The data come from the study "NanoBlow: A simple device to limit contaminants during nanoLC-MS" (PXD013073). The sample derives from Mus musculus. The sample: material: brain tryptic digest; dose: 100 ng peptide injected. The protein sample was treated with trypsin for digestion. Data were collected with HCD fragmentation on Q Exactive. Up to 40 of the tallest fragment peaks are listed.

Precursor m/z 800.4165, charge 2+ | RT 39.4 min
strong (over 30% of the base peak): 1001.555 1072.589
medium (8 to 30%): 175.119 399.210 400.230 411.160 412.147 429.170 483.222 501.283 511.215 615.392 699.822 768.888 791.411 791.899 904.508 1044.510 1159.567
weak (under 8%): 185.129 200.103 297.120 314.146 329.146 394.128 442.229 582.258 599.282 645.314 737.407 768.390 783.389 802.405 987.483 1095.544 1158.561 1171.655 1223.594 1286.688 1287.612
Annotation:
* 1001.555 = y9
* 1072.589 = y10
* 501.283 = y9++
* 412.147 = b4-NH3
* 791.411 = p-H2O++
* 791.899 = p-NH3++
* 400.230 = y3
* 411.160 = b4-H2O
* 175.119 = y1
* 904.508 = y8
* 429.170 = b4
* 511.215 = b5-NH3
* 599.282 = b6
* 1171.655 = y11
* 314.146 = b3
* 297.120 = b3-NH3
* 582.258 = b6-NH3
* 1286.688 = y12
Leading candidate: QGQDVAPPPNPVPQR
P(correct): 99%
PTMs: none; Chemical formula: C69H110N22O22; Precursor error: +1.2 ppm; Matched intensity: 66%; Species: Mus musculus; Order not fixed by the main ion series: Q1-Q3, P8-V12, P13-Q14